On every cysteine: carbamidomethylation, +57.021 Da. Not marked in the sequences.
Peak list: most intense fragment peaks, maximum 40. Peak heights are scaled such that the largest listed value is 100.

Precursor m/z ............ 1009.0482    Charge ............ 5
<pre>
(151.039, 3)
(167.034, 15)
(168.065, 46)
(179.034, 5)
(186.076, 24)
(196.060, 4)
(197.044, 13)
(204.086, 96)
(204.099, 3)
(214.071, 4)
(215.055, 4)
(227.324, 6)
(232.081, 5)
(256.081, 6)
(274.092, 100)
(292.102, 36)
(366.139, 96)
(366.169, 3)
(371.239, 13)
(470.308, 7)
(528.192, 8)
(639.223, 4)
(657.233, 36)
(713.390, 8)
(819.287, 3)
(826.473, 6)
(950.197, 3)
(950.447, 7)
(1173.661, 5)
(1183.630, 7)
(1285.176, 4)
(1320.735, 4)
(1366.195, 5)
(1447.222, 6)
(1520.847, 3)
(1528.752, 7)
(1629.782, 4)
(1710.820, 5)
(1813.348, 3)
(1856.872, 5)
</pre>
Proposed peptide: VSNQTLSLFFTVLQDVPVR plus an N-glycan near 2878 Da; its composition is open, 90%
Measured neutral mass: 5040.205 Da
Matched peaks:
y(3) 371.239
y(4) 470.308
y(6) 713.390
y(7) 826.473
y(10) 1173.661
y(11) 1320.735
y(13) 1520.847
HexNAc-2H2O oxonium 168.065
HexNAc-H2O oxonium 186.076
HexNAc oxonium 204.086
NeuAc-H2O oxonium 274.092
NeuAc oxonium 292.102
HexHexNAc oxonium 366.139
Hex2HexNAc oxonium 528.192
HexHexNAcNeuAc oxonium 657.233
Y1^2+ 1183.630
Y2^2+ 1285.176
Y3^2+ 1366.195
Y4^2+ 1447.222

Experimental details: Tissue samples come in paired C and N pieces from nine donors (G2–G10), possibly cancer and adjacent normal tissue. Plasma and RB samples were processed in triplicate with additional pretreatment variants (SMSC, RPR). The sample: material: plasma. Proteins were cut into peptides with trypsin. The experiment used HCD for fragmentation.